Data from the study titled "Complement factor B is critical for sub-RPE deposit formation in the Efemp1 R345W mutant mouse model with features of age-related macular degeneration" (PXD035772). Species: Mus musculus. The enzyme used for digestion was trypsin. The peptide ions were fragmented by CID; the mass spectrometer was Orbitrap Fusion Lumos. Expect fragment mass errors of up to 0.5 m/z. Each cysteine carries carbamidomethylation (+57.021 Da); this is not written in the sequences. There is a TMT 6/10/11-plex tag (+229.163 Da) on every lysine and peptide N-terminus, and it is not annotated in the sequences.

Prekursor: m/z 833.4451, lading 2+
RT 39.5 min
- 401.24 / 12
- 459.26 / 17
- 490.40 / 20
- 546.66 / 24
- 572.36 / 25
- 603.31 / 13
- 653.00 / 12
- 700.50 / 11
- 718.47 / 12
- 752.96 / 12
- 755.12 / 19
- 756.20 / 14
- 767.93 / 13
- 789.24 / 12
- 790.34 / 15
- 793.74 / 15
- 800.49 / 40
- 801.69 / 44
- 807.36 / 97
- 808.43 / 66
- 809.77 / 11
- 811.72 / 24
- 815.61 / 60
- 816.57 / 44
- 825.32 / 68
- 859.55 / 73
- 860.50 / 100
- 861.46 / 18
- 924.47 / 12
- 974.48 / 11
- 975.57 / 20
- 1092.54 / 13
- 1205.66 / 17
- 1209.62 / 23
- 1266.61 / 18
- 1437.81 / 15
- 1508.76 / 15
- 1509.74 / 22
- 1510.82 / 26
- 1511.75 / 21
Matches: {"GNGPHDNGIIVSTR": 0.90}
PTMs: only the fixed ones
Formula: C67[13C]4H117N22[15N]O23
Calculated mass: 1664.8797 Da
Bond coverage: 3 of 13
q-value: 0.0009
From protein: Plexin-B2 (Plxnb2, B2RXS4)
Species: Mus musculus
Order not shown by the fragments: G1-N2, G3-H5, N7-R14
Fragment matches: 859.55 -> y8 | 974.48 -> y9 | 401.24 -> b2 | 807.36 -> b6 | 789.24 -> b6-H2O | 790.34 -> b6-NH3 | 825.32 -> p-NH3^2